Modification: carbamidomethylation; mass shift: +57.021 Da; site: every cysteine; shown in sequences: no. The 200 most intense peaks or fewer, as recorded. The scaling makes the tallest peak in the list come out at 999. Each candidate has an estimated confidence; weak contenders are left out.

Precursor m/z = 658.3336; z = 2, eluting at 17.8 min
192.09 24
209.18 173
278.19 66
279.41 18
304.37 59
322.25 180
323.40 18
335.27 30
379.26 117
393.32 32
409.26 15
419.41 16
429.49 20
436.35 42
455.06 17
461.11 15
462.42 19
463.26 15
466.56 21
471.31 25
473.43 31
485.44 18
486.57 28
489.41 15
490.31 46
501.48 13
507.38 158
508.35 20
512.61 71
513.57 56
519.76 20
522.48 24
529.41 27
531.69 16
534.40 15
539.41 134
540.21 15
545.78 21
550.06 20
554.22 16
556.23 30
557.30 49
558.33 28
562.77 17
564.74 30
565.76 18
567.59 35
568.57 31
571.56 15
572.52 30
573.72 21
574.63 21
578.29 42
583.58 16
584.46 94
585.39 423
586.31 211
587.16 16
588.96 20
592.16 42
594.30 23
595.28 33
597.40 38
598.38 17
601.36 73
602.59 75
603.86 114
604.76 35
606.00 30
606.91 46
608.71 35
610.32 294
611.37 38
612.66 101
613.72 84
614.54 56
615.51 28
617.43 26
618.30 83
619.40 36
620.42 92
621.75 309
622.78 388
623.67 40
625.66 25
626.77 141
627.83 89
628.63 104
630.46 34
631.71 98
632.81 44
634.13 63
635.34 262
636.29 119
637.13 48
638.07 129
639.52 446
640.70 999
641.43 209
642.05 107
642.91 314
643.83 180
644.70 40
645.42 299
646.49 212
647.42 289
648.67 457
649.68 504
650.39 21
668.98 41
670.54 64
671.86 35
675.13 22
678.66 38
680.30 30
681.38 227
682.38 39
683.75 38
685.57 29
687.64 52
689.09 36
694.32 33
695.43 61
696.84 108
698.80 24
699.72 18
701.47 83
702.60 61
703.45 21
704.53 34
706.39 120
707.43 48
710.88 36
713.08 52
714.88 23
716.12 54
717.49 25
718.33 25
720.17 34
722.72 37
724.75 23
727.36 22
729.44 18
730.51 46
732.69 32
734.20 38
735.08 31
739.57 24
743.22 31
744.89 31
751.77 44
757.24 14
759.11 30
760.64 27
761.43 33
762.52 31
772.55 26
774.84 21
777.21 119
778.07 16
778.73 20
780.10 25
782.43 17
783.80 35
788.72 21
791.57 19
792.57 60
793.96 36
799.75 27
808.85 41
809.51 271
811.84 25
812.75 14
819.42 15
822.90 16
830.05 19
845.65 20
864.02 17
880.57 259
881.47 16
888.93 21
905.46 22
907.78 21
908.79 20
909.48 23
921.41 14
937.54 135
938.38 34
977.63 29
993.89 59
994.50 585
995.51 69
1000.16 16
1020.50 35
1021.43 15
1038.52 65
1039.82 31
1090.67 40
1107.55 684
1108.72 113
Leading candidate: AHLNAQAACTPR[Label:13C(6)]
Estimated probability: 0.99
Close rivals: none
Modifications: a heavy SILAC label on R12 | Formula: C47[13C]6H88N20O17S | Intensity explained: 35% | Bonds covered: 10 of 11 | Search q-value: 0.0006 | Protein match: Nestin (Nes, Q6P5H2) | Species: Mus musculus | Precursor neutral mass: 1314.653 Da
Interpreted peaks: y2 +PR[Label:13C(6)] 278.19 | y3 +T 379.26 | y4 +C 539.41 | y5 +A 610.32 | y6 +A 681.38 | y7 +Q 809.51 | y8 +A 880.57 | y9 +N 994.50 | y10 +L 1107.55 | y11 2+ +H 622.78 | b2 +AH 209.18 | b3 +L 322.25 | b4 +N 436.35 | b5 +A 507.38 | b6 +Q 635.34 | b7 +A 706.39 | b9 +AC 937.54 | b10 +T 1038.52 | b5-NH3 490.31 | b6-NH3 618.30 | b10-H2O 1020.50 | prec-H2O 2+ 649.68 | b5 isotope 508.35 | y5 isotope 611.37 | b6-NH3 isotope 619.40 | b6 isotope 636.29 | y6 isotope 682.38 | b7 isotope 707.43 | y8 isotope 881.47 | b9 isotope 938.38 | y9 isotope 995.51 | y10 isotope 1108.72

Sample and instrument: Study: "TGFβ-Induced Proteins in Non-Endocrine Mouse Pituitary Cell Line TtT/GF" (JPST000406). Species of origin: Mus musculus. The sample: strain: TtT/GF; material: cultured cells; silac mix: vehicle (light) and TGFβ (heavy); fraction: fraction 23. Protein digestion was performed with trypsin. Acquired on LTQ Orbitrap. Low-resolution MS/MS; allow 0.5 m/z on fragment masses.